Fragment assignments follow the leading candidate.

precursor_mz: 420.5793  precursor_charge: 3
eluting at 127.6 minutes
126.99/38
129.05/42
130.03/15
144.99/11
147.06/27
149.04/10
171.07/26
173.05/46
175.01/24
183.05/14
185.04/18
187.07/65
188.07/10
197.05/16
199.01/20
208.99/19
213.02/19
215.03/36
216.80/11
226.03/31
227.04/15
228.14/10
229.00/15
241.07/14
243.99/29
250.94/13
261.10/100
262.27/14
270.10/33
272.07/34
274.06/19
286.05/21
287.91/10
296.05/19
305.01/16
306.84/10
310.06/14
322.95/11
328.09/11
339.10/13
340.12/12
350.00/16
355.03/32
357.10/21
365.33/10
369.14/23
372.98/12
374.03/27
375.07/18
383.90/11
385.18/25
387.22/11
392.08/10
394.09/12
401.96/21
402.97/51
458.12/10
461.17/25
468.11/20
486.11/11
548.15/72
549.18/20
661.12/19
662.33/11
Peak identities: y1+ at 147.06; y2+ at 261.10; y4+ at 461.17; y5+ at 548.15; b2+ at 173.05; b3+ at 272.07; b4+ at 385.18; b5+ at 486.11; y1-H2O+ at 129.05; a2+ at 144.99; y5+ iso1 at 549.18
Likeliest peptide: GDVLTLLSSINK
Certainty: near certain, 99%
Formula: C55H98N14O19 | Precursor mass error: +2.2 ppm | Matched intensity: 29% | Backbone bonds with an ion: 8 of 11 | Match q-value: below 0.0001 | Protein: Spectrin alpha chain, erythrocytic 1 (SPTA1, P02549) | Position in protein: 1001-1012 | Measured neutral mass: 1258.716 Da | Order not shown by the fragments: G1-D2, S9-I10

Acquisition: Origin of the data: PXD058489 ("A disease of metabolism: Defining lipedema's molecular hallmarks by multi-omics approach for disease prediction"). The sample comes from Homo sapiens. The enzyme used for digestion was trypsin. Spectra from Orbitrap Fusion Lumos. Fragment masses are of low resolution, good to about 0.5 m/z.